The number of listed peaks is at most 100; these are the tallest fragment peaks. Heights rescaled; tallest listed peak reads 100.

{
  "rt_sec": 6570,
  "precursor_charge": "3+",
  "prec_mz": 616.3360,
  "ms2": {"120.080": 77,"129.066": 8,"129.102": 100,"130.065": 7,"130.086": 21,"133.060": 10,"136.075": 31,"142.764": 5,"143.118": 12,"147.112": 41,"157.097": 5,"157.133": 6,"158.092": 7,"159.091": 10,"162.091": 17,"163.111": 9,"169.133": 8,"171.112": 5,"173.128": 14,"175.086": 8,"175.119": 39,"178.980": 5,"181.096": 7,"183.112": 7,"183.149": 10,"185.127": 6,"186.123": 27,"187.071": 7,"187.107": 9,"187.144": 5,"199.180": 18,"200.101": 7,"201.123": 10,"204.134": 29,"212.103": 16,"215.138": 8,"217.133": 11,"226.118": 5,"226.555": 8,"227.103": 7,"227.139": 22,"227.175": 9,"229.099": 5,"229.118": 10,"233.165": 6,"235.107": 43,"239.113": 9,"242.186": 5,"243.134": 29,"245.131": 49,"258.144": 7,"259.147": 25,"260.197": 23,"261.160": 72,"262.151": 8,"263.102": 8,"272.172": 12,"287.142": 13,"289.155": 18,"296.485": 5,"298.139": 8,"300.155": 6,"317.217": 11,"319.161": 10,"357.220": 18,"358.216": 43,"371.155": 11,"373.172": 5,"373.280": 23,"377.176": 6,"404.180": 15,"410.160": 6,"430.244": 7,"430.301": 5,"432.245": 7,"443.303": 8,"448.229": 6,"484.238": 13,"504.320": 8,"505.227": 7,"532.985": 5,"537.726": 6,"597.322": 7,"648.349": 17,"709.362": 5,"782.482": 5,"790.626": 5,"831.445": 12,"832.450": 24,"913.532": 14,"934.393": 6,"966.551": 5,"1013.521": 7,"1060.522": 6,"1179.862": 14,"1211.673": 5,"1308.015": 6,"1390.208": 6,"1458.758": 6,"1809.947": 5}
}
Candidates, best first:
* (+26)-YVDTPFGKPSDALILGK [90%]
Modifications: an acetaldehyde adduct on the N-terminus
Calculated mass: 1845.9877 Da
Error: -0.8 ppm
Order not fixed by the main ion series: Y1-V2, P5-K8, P9-L13
Fragment ions:
* 120.080 = imm F
* 129.102 = y1-H2O
* 130.086 = y1-NH3
* 136.075 = imm Y
* 147.112 = y1
* 162.091 = a1
* 186.123 = y2-H2O
* 187.107 = y2-NH3
* 204.134 = y2
* 261.160 = a2
* 289.155 = b2
* 300.155 = int. DAL
* 317.217 = y3
* 371.155 = int. PSDA
* 404.180 = b3
* 430.244 = int. PFGK
* 430.301 = y4
* 484.238 = int. PSDAL
* 505.227 = b4
* 597.322 = int. PSDALI
* 913.532 = y9

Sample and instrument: The sample was obtained from Homo sapiens. Sample conditions: strain: OCI-AML5; material: cells. The proteins were cleaved with trypsin. For these measurements the instrument was Q Exactive HF and fragmentation was done by HCD.